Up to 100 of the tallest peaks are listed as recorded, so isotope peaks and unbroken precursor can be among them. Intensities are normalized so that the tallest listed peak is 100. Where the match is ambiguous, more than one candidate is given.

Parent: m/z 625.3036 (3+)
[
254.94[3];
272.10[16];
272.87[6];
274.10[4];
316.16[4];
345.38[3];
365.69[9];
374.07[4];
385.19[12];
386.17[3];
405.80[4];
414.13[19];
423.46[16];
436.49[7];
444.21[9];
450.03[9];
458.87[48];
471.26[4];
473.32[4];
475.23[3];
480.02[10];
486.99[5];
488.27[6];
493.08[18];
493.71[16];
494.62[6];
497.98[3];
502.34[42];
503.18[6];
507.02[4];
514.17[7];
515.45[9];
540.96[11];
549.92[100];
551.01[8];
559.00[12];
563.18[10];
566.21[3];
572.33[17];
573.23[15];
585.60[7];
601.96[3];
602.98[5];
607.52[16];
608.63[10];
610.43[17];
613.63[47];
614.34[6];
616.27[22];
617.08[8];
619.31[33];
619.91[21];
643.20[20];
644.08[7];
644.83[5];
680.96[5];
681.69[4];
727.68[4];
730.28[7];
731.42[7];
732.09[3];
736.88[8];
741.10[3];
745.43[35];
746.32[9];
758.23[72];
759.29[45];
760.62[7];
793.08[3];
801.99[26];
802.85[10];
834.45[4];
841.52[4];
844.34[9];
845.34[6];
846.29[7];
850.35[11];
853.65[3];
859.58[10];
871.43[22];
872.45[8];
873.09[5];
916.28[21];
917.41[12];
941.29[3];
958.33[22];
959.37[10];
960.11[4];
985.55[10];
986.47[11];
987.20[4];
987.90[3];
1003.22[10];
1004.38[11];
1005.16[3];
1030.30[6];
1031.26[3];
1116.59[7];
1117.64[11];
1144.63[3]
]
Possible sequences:
* (tmt)-DVQGTDASLDEELD(-h2o)R (prob. 90%)
Mods: a TMT 6/10/11-plex tag on the N-terminus and dehydration on D14
Calculated monoisotopic mass: 1872.8904 Da
Mass error: -0.8 ppm
Bond coverage: 12 of 14
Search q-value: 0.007
Source protein: Stomatin-like protein 2, mitochondrial (STOML2, Q9UJZ1)
Location: 338-352
Observed mass: 1872.889 Da
Residues whose order the peaks leave open: D1-V2, G4-T5
Matched peaks:
y2: 272.10
y3: 385.19
y4: 514.17
y5: 643.20
y6: 758.23
y7: 871.43
y8: 958.33
y9++: 515.45
b2: 444.21
b3: 572.33
b5: 730.28
b7: 916.28
b7++: 458.87
b8++: 502.34
b9: 1116.59
b9++: 559.00
b10++: 616.27
b12++: 745.43
b13++: 801.99
b14++: 850.35
b9-H2O++: 549.92
precursor-H2O+++: 619.31
y3 13C: 386.17
y5 13C: 644.08
y6 13C: 759.29
y7 13C: 872.45
b7 13C: 917.41
y8 13C: 959.37

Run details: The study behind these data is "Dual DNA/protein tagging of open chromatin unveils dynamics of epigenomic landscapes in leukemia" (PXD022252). Biological source: Homo sapiens. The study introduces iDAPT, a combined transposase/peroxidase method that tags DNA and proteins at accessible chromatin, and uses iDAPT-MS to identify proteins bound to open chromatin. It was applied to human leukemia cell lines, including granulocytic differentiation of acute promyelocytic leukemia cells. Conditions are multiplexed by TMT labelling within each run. Sample details: material: nuclear lysate; extract: streptavidin enrichment of biotin-tagged chromatin proteins. Proteins were subjected to digestion with trypsin. For these measurements the instrument was LTQ Orbitrap and fragmentation was done by CID. The fragment scans are low resolution (about ±0.5 m/z).